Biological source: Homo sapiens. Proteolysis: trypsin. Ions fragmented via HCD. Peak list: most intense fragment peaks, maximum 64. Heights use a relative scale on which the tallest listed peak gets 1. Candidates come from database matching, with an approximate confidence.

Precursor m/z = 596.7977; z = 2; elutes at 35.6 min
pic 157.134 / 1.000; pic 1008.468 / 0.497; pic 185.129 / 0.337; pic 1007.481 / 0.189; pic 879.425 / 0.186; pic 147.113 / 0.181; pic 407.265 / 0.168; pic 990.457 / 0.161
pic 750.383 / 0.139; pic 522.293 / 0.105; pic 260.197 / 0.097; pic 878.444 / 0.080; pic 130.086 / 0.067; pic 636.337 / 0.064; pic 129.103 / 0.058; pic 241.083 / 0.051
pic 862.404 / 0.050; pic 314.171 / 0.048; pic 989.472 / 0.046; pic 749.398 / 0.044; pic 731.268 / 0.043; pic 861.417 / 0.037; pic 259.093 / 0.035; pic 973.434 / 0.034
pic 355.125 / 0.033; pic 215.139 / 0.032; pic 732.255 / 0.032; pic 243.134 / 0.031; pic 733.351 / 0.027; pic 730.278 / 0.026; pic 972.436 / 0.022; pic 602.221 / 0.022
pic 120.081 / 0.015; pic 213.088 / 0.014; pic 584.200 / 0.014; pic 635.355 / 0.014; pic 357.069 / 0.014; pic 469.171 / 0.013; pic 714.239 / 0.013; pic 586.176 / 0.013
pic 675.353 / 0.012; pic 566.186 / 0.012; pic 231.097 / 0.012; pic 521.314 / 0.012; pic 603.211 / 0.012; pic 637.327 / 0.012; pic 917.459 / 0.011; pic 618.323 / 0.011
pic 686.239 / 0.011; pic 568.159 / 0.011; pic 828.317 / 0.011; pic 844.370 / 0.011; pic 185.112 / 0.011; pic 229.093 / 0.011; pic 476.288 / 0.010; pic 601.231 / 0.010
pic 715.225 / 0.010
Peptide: AIEENNN(+0.98)FIK
Confidence in the match: 0.90
Not ruled out: AIEENN(+0.98)NFIK (confidence 0.05)
Modified residues: deamidation on N7; Observed mass: 1191.581 Da
Fragment assignments (top candidate): 147.113 y1; 260.197 y2; 407.265 y3; 522.293 y4; 636.337 y5; 750.383 y6; 879.425 y7; 1008.468 y8; 185.129 b2; 314.171 b3; 129.103 y1-H2O; 130.086 y1-NH3; 733.351 y6-NH3; 861.417 y7-H2O; 862.404 y7-NH3; 990.457 y8-H2O; 157.134 a2; 215.139 internal IE-CO; 229.093 internal NN; 231.097 internal EE-CO; 241.083 internal EE-H2O; 243.134 internal IE; 259.093 internal EE; 120.081 immonium F